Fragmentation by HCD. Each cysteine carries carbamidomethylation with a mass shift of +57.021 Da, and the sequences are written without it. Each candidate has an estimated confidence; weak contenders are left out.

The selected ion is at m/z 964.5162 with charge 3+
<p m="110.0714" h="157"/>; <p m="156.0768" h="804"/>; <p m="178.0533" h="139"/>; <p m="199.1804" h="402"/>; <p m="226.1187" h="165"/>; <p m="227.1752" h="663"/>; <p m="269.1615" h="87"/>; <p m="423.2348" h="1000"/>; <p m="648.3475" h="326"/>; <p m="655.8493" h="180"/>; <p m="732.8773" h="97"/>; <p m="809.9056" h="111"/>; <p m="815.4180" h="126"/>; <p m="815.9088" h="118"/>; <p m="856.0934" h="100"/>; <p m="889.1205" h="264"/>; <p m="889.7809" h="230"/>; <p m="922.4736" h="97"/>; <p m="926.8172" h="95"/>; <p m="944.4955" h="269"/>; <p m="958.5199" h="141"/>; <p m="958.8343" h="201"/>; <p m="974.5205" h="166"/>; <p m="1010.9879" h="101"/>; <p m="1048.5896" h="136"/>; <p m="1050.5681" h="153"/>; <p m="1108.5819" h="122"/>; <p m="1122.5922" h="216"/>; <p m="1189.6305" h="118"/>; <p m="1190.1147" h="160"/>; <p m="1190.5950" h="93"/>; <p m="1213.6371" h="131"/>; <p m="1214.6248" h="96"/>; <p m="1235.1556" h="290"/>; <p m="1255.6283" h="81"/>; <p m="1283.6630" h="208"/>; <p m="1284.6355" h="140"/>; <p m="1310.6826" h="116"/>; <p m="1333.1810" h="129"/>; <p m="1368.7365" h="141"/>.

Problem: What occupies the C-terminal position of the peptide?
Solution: Histidine, H.

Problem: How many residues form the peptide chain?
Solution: Residues: 29.

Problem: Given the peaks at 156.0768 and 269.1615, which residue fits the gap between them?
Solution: The difference is 113.0847, which corresponds to leucine or isoleucine (L/I), residue mass 113.0841.

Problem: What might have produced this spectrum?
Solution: ILVGMYDKKPAGPGPGPPATPAQPQPGLH, 0.99

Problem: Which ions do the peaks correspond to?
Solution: 110.0714 = H immonium, 156.0768 = y1+, 199.1804 = a2+, 226.1187 = int. QP, 227.1752 = b2+, 269.1615 = y2+, 423.2348 = y4+, 648.3475 = y6+, 655.8493 = y13++, 732.8773 = y15++, 809.9056 = y17++, 889.1205 = y27+++, 922.4736 = y20++, 926.8172 = y28+++, 944.4955 = y9+, 958.5199 = prec-H2O+++, 958.8343 = prec-NH3+++, 974.5205 = b20++, 1048.5896 = b9+, 1050.5681 = y22++, 1122.5922 = b23++, 1189.6305 = y24++, 1213.6371 = y12+, 1235.1556 = b25++, 1283.6630 = b26++, 1310.6826 = y13+, 1333.1810 = y27++, 1368.7365 = b28++